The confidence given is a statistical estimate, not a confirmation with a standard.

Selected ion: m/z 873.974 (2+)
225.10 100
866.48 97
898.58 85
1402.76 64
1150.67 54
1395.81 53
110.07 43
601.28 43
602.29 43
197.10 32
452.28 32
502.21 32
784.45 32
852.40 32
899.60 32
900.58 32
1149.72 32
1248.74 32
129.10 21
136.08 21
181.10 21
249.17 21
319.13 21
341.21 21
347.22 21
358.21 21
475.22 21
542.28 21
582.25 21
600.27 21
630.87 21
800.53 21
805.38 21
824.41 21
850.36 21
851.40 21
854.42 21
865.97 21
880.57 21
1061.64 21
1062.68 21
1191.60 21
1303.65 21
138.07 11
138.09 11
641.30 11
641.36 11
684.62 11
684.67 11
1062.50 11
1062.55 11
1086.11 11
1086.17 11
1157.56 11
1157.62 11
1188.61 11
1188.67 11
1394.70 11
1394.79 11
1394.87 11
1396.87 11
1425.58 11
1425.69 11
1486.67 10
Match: HSEFVSYPIQLVVTK 90%
Mods: none
Intensity explained: 16%
Bonds covered: 4 of 14
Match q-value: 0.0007
Precursor neutral mass: 1745.933 Da
Stretches of unproven order: H1-S2, E3-V5, S6-Y7, I9-K15
Matched peaks:
800.53 y7
225.10 b2
600.27 b5
850.36 b7
197.10 a2
110.07 Imm-H
136.08 Imm-Y

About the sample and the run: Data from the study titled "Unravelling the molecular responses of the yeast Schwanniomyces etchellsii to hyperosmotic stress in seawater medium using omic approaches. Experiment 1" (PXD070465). Recorded for this sample: organism: Schwanniomyces etchellsii; strain: CECT 11406; material: yeast cells. The protease used was trypsin. Instrument = TripleTOF 6600+.